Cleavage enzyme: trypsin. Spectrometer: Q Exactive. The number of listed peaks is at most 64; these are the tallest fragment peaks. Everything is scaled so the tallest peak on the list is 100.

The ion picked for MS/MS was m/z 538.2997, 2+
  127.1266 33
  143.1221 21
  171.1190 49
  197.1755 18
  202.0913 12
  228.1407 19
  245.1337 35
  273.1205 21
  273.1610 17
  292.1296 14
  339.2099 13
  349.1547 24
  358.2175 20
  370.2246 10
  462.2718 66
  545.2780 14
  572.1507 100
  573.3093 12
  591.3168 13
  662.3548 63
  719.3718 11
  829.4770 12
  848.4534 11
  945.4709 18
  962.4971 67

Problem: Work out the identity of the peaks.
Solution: 143.1221 -> a(2), 171.1190 -> b(2), 228.1407 -> b(3), 245.1337 -> y(2)-NH3, 358.2175 -> y(3)-NH3, 462.2718 -> y(4), 573.3093 -> y(5)-H2O, 591.3168 -> y(5), 662.3548 -> y(6), 848.4534 -> y(8), 945.4709 -> y(10)-NH3, 962.4971 -> y(10)

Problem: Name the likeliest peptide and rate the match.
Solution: IGGSVAESISR
Match probability: 99%

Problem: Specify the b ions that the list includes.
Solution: b2 and b3.

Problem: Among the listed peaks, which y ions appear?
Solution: y4, y5, y6, y8 and y10.